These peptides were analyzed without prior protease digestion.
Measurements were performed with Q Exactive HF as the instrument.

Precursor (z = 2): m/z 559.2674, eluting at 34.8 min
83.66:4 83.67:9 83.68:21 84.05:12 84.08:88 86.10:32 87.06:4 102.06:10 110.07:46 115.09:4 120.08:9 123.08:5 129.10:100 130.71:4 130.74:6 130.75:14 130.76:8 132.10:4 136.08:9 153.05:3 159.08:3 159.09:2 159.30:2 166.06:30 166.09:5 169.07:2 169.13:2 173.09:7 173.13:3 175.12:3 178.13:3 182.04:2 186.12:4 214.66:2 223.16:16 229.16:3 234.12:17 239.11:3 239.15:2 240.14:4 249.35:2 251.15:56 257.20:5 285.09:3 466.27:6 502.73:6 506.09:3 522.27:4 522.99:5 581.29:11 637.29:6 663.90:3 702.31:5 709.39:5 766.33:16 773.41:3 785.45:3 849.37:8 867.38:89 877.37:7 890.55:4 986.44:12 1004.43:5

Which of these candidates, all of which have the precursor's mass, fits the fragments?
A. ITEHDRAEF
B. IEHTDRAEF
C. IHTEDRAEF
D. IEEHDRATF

Answer: C, IHTEDRAEF.

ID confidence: 0.99
Peak annotations:
| m/z | ion |
|---|---|
| 166.09 | y1+ |
| 522.27 | y4+ |
| 637.29 | y5+ |
| 766.33 | y6+ |
| 867.38 | y7+ |
| 1004.43 | y8+ |
| 502.73 | y8++ |
| 251.15 | b2+ |
| 849.37 | y7-H2O+ |
| 986.44 | y8-H2O+ |
| 223.16 | a2+ |
| 84.05 | imm(E-H2O) |
| 86.10 | imm(L/I) |
| 102.06 | imm(E) |
| 110.07 | imm(H) |
| 120.08 | imm(F) |